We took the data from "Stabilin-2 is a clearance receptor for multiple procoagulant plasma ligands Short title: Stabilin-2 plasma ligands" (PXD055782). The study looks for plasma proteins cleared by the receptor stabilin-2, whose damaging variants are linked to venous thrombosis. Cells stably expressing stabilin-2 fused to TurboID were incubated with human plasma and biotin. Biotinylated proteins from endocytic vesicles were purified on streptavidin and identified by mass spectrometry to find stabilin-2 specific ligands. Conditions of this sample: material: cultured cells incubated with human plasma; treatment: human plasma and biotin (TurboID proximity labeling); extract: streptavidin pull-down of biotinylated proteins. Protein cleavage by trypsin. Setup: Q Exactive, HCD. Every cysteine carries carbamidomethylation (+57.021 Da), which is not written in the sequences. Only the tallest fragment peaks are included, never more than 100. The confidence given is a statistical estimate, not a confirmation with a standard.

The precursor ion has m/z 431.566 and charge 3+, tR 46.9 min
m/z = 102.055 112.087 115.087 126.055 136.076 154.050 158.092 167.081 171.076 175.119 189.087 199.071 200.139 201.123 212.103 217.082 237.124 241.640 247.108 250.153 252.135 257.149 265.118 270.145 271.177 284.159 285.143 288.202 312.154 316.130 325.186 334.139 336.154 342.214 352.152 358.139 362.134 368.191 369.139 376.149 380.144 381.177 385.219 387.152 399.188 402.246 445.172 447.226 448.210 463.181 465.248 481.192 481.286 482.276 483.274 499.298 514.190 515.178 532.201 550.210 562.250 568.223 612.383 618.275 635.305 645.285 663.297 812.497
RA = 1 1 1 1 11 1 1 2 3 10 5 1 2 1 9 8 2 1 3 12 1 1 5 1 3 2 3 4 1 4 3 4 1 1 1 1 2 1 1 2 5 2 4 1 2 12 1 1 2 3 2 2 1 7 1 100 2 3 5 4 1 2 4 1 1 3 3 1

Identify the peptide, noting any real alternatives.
{"SEYTSLIPNLR": "99%"}

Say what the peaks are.
mz,ion
102.055,imm(E)
112.087,imm(R-NH3)
136.076,imm(Y)
158.092,y1-NH3
175.119,y1
189.087,a2
199.071,b2-H2O
201.123,int. SL
212.103,int. PN
217.082,b2
237.124,int. YT-CO
241.640,y4-NH3^2
247.108,int. YT-H2O
250.153,y4^2
265.118,int. YT
271.177,y2-NH3
288.202,y2
325.186,int. IPN
352.152,a3
362.134,b3-H2O
380.144,b3
385.219,y3-NH3
402.246,y3
463.181,b4-H2O
481.192,b4
481.286,y4-H2O
482.276,y4-NH3
499.298,y4
550.210,b5-H2O
568.223,b5
612.383,y5
663.297,b6-H2O
812.497,y7